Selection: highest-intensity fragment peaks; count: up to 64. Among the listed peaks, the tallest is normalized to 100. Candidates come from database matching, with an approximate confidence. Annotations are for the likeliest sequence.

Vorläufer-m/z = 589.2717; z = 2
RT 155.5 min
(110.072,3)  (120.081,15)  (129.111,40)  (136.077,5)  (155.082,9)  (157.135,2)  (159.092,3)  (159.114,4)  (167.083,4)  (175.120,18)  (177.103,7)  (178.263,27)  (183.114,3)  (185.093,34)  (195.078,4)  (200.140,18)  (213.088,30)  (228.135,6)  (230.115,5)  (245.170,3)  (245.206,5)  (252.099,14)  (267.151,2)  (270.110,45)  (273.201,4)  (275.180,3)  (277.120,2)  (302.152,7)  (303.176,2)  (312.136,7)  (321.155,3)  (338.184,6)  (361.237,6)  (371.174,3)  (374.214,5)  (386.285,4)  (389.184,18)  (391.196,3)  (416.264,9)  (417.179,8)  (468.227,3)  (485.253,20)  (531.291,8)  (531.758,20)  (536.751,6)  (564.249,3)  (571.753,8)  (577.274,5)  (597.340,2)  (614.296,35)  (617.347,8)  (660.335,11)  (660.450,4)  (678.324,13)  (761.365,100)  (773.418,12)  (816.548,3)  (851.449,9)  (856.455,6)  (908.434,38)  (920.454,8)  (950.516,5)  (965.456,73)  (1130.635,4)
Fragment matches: 175.120 is y1+, 338.184 is y2+, 485.253 is y3+, 614.296 is y4+, 761.365 is y5+, 908.434 is y6+, 965.456 is y7+, 531.758 is y8++, 213.088 is b2+, 270.110 is b3+, 417.179 is b4+, 564.249 is b5+, 321.155 is y2-NH3+, 468.227 is y3-NH3+, 195.078 is b2-H2O+, 252.099 is b3-H2O+, 185.093 is a2+, 389.184 is a4+, 155.082 is int PG, 277.120 is int FE, 302.152 is int PGF, 120.081 is imm(F), 136.077 is imm(Y)
Candidate peptides:
1) DPGFFEFYR (prob. 99%)
Modified residues: none
Chemical formula: C58H72N12O15
Precursor mass error: +4.1 ppm
Intensity explained: 64%
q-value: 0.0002
Source protein: Protein HflC (hflC, Q2K6H1)
Position in protein: 251-259
Species: Rhizobium etli
Measured neutral mass: 1176.529 Da
Stretches of unproven order: none

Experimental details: organism=Rhizobium etli CFN 42. Comparative proteomics of Rhizobium etli CFN42 grown free-living for 6 h in ammonium-succinate minimal medium versus bacteroids isolated from Phaseolus vulgaris nodules at 18 days post-inoculation. Protein profiles were used to identify condition-specific isoenzymes and to infer transcriptional regulatory networks for each state. Sample conditions: strain: CFN42; material: bacteroids from root nodules; setting: symbiosis with Phaseolus vulgaris; time: 18 days post-inoculation. The peptides come from proteins digested with trypsin. Fragmentation by HCD; spectra measured on LTQ.